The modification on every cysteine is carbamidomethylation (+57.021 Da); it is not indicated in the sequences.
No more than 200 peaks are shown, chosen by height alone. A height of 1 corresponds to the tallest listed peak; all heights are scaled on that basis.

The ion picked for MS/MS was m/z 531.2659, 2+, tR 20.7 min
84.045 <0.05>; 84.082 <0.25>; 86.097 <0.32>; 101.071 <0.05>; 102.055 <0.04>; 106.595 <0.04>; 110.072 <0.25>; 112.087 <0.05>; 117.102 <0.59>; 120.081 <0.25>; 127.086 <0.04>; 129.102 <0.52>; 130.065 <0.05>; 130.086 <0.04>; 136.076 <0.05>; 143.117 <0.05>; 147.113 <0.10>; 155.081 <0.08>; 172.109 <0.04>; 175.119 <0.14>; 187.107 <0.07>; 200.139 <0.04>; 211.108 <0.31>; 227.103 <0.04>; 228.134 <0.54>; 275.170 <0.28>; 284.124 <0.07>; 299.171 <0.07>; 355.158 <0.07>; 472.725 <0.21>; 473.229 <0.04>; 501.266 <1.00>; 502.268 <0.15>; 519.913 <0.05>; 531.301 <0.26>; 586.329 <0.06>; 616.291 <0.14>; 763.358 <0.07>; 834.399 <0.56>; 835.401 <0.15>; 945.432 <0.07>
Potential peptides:
* VQAFDPEGAK, probability 0.99
Molecular formula: C47H72N12O16; Calculated monoisotopic mass: 1060.5189 Da; Error: -1.6 ppm; Share of listed intensity explained: 71%; Cleavages seen: 6 of 9; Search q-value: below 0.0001; Precursor neutral mass: 1060.517 Da
Peak assignments:
84.045  immonium E-H2O
84.082  immonium K-NH3
101.071  immonium Q
102.055  immonium E
120.081  immonium F
129.102  y1-H2O
130.086  y1-NH3
147.113  y1
200.139  a2
211.108  b2-NH3
227.103  int PE
228.134  b2
275.170  y3
284.124  int PEG
299.171  b3
355.158  int PEGA
472.725  y9-H2O 2+
473.229  y9-H2O 2+ M+1
501.266  y5
502.268  y5 M+1
616.291  y6
763.358  y7
834.399  y8
835.401  y8 M+1
945.432  y9-NH3

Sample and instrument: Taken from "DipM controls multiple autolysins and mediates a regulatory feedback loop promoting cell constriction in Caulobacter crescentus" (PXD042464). The specimen is from Caulobacter vibrioides. Experimental condition: strain: NA1000 derivative; material: cells; extract: anti-FLAG co-immunoprecipitation after formaldehyde crosslinking. The protease used was trypsin. Measured on Q Exactive Plus (HCD).